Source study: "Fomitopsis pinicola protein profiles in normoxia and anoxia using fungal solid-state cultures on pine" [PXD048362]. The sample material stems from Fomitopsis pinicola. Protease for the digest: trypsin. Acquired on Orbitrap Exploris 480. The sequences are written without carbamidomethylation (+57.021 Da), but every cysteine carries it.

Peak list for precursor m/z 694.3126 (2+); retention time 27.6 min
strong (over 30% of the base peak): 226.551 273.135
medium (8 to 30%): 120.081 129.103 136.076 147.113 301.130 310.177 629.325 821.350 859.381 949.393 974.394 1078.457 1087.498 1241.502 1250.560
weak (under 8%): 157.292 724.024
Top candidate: HYIDYEQEYK [confident]
Modified residues: none
Share of listed intensity explained: 61%
Bond coverage: 6 of 9
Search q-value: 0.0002
Precursor neutral mass: 1386.611 Da
Order not shown by the fragments: I3-D4, Y5-E6, Q7-E8
Marked peaks: 273.135 -> a2; 301.130 -> b2; 136.076 -> Imm-Y; 147.113 -> y1; 1087.498 -> y8; 129.103 -> y1-18; 1250.560 -> y9; 821.350 -> b6; 310.177 -> y2; 859.381 -> y6; 1078.457 -> b8; 1241.502 -> b9